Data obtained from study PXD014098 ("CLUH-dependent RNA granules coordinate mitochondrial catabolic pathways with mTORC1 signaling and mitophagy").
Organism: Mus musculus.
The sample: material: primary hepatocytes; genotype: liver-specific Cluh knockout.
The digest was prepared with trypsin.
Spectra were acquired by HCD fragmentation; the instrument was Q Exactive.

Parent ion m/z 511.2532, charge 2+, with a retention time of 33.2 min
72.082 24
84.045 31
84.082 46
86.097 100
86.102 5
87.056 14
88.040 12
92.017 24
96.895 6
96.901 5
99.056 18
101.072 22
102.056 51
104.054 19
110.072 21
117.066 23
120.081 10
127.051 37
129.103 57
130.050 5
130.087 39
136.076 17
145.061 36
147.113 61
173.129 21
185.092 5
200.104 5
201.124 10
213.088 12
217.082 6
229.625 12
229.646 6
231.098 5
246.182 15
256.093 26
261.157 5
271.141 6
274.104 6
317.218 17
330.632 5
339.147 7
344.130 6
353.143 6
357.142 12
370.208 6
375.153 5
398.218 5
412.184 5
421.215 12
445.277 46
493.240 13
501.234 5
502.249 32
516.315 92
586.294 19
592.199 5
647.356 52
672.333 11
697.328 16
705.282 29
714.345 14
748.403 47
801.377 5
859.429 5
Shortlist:
1) GSETMAGAAVK, 0.99
Matched intensity: 65% | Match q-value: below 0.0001 | Precursor neutral mass: 1020.492 Da | Residues the ladder does not order: G1-S2, G7-A8
Marked peaks:
y1: 147.113
y2: 246.182
y3: 317.218
y5: 445.277
y6: 516.315
y7: 647.356
y8: 748.403
b2: 145.061
b3: 274.104
b4: 375.153
b8: 705.282
y1-H2O: 129.103
y1-NH3: 130.087
y9-H2O: 859.429
b2-H2O: 127.051
b3-H2O: 256.093
b4-H2O: 357.142
a2: 117.066
precursor-H2O++: 502.249
int. AGA: 200.104
int. ET-H2O: 213.088
int. SE: 217.082
int. ET: 231.098
int. AGAA: 271.141
immonium V: 72.082
immonium E-H2O: 84.045
immonium K-NH3: 84.082
immonium E: 102.056
immonium M: 104.054